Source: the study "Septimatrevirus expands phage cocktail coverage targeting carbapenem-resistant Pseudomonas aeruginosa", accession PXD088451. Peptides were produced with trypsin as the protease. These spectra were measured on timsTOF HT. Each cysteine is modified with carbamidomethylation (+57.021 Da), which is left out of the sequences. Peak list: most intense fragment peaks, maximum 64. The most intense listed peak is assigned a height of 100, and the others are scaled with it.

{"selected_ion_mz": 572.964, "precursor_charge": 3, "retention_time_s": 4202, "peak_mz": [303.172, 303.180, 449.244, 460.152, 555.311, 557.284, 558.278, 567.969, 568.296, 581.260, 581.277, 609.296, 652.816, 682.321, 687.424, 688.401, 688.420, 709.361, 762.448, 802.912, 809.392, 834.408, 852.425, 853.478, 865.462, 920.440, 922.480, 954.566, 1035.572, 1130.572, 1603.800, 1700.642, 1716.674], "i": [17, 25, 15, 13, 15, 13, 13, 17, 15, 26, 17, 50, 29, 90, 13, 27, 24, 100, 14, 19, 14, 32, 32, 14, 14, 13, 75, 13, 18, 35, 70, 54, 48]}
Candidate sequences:
- LWLSHDLGITYDQR: 99%
Mods: none
Elemental formula: C78H117N21O23
Matched intensity: 57%
Bond coverage: 9 of 13
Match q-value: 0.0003
Observed mass: 1715.870 Da
Order not fixed by the main ion series: H5-L7, Y11-D12, Q13-R14
Peaks accounted for:
303.180 → y2
581.260 → y4
609.296 → y10 2+
652.816 → y11 2+
682.321 → y5
709.361 → y12 2+
834.408 → y7-H2O
852.425 → y7
865.462 → b7
922.480 → b8
1035.572 → b9
1603.800 → y13